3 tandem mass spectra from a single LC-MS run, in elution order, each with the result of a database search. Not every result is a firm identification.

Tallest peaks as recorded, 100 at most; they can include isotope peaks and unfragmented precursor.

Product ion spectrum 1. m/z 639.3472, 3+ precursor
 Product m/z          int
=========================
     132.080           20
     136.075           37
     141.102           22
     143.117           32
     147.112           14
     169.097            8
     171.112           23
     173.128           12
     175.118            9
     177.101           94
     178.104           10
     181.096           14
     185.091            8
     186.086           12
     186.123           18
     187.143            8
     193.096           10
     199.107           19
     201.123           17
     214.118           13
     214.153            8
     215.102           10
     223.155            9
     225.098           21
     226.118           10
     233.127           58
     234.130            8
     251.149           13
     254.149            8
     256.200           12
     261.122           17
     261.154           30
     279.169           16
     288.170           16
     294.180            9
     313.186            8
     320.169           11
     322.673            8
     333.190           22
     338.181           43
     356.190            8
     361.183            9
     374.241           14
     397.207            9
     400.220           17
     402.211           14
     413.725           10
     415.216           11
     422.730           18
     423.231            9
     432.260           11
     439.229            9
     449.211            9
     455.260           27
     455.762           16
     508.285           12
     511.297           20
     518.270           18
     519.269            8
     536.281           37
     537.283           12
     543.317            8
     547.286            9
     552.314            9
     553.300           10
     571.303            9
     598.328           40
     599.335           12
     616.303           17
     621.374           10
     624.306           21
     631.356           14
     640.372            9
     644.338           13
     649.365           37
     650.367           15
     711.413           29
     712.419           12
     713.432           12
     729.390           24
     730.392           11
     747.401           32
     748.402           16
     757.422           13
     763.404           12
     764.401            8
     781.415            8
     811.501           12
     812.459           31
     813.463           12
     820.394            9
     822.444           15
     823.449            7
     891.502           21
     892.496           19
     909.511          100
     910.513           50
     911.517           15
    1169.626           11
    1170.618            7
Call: [Carbamidomethyl]-FKVDLSPYPTISHINK
Estimated confidence: 0.70
Other possibilities: n/a
Fragment annotation:
909.511 → y8
177.101 → a1
910.513 → y8 iso1
338.181 → internal ISH
598.328 → y5
136.075 → immonium Y
649.365 → internal PTISHI
536.281 → internal PTISH
747.401 → b6
812.459 → y7
261.154 → y2
711.413 → y6
455.260 → y8 2+
729.390 → b6-H2O
333.190 → b2
891.502 → y8-H2O
511.297 → y4
422.730 → b7 2+
455.762 → y8 2+ iso1
748.402 → b6 iso1
911.517 → y8 iso2
650.367 → internal PTISHI iso1
147.112 → y1
374.241 → y3
712.419 → y6 iso1
599.335 → y5 iso1
813.463 → y7 iso1
537.283 → internal PTISH iso1
432.260 → b3
730.392 → b6-H2O iso1
1169.626 → y10
320.169 → internal ISH-H2O
415.216 → internal VDLS
178.104 → a1 iso1
413.725 → b7-H2O 2+
547.286 → b4
439.229 → internal TISH
423.231 → b7 2+ iso1

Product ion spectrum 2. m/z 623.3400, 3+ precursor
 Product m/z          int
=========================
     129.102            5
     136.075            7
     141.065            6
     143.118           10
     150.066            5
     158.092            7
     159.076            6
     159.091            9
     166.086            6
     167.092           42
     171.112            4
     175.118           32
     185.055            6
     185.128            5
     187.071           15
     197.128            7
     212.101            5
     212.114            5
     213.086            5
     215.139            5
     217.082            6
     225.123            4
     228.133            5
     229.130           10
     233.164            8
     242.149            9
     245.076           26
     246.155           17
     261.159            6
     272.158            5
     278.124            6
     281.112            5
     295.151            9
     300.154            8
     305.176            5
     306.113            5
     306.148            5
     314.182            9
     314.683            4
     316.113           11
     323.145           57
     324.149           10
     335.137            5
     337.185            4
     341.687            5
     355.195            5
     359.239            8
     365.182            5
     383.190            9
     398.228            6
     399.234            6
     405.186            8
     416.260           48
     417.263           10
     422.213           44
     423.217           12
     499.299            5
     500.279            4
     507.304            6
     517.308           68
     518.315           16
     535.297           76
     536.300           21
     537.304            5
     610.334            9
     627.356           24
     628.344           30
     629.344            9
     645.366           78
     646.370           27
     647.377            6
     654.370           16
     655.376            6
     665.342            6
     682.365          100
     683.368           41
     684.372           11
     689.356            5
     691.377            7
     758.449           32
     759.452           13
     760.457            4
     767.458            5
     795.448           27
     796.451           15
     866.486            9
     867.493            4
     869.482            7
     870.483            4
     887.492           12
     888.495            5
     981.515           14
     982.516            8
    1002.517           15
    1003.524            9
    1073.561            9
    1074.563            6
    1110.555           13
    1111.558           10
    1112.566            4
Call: [Carbamidomethyl]-HQVLFIADEIQTGLAR
Estimated confidence: 0.65
Other possibilities: H[Carbamidomethyl]QVLFIADEIQTGLAR - 0.10
Fragment annotation, assuming the first:
682.365 → b5
645.366 → y6
535.297 → b4
517.308 → y5
323.145 → b2
416.260 → y4
422.213 → b3
167.092 → a1
683.368 → b5 iso1
175.118 → y1
758.449 → y7
628.344 → y6-NH3
795.448 → b6
646.370 → y6 iso1
245.076 → internal DE
627.356 → y6-H2O
536.300 → b4 iso1
246.155 → y2
654.370 → a5
518.315 → y5 iso1
187.071 → internal AD
796.451 → b6 iso1
1002.517 → y9
981.515 → b8
1110.555 → b9
759.452 → y7 iso1
887.492 → y8
423.217 → b3 iso1
316.113 → internal ADE
684.372 → b5 iso2
143.118 → internal GL-CO
229.130 → y2-NH3
417.263 → y4 iso1
324.149 → b2 iso1
1111.558 → b9 iso1
314.182 → y6-H2O 2+
295.151 → a2
242.149 → internal IQ
629.344 → y6-NH3 iso1
1073.561 → y10
866.486 → b7
1003.524 → y9 iso1
233.164 → internal LF-CO
359.239 → y3
300.154 → internal IAD
982.516 → b8 iso1
405.186 → b3-NH3
158.092 → y1-NH3
869.482 → y8-H2O
141.065 → internal TG-H2O
1074.563 → y10 iso1
398.228 → b6 2+
217.082 → internal DE-CO
507.304 → a4
261.159 → internal LF
665.342 → b5-NH3
647.377 → y6 iso2
655.376 → a5 iso1
159.076 → internal TG
888.495 → y8 iso1
537.304 → b4 iso2
272.158 → internal TGL
499.299 → y5-H2O
341.687 → b5 2+
767.458 → a6
185.128 → internal IA
228.133 → internal QV
867.493 → b7 iso1
870.483 → y8-H2O iso1
500.279 → y5-NH3
171.112 → internal GL
1112.566 → b9 iso2
760.457 → y7 iso2
314.683 → y6-H2O 2+ iso1

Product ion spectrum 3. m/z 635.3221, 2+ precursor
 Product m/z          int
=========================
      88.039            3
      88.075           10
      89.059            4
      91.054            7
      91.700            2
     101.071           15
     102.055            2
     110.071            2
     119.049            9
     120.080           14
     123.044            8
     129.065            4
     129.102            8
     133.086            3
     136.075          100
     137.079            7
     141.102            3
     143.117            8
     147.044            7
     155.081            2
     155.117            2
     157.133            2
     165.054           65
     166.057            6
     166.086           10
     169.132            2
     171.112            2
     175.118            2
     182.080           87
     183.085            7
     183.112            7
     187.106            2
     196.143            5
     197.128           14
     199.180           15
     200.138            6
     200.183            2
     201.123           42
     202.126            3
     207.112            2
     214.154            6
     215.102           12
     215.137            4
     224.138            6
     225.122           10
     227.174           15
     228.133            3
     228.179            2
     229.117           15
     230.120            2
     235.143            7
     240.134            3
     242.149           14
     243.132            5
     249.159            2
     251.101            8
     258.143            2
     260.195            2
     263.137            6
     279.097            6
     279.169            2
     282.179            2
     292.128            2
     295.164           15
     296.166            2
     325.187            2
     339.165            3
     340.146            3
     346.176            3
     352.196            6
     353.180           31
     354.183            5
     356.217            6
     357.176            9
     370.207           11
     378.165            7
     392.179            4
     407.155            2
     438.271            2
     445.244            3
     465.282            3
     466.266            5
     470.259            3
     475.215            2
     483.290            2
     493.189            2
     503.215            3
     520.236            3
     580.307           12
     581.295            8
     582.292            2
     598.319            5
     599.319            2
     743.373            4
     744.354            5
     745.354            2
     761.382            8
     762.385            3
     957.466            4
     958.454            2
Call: QLQLDYVDLY
Estimated confidence: 0.99
Other possibilities: n/a
Calculated mass: 1268.6289 Da
Fragment annotation:
136.075 → immonium Y
182.080 → y1
201.123 → internal LD-CO
353.180 → b3-NH3
295.164 → y2
101.071 → a1
229.117 → internal LD
242.149 → b2
215.102 → internal VD
580.307 → b5-H2O
370.207 → b3
225.122 → b2-NH3
357.176 → internal QLD
761.382 → b6
581.295 → b5-NH3
251.101 → internal DY-CO
378.165 → internal DYV
235.143 → internal YV-CO
183.085 → y1 iso1
137.079 → immonium Y iso1
352.196 → b3-H2O
214.154 → a2
224.138 → b2-H2O
279.097 → internal DY
263.137 → internal YV
598.319 → b5
354.183 → b3-NH3 iso1
466.266 → b4-NH3
744.354 → b6-NH3
392.179 → y3-H2O
743.373 → b6-H2O
957.466 → b8-H2O
88.039 → immonium D
202.126 → internal LD-CO iso1
465.282 → b4-H2O
520.236 → internal QLDY
762.385 → b6 iso1
470.259 → internal LQLD
599.319 → b5 iso1
958.454 → b8-NH3
187.106 → internal VD-CO
483.290 → b4
296.166 → y2 iso1
493.189 → internal DYVD
745.354 → b6-NH3 iso1
230.120 → internal LD iso1

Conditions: Recorded for this sample: genotype: wild type. The proteins underwent trypsin digestion. These are HCD spectra.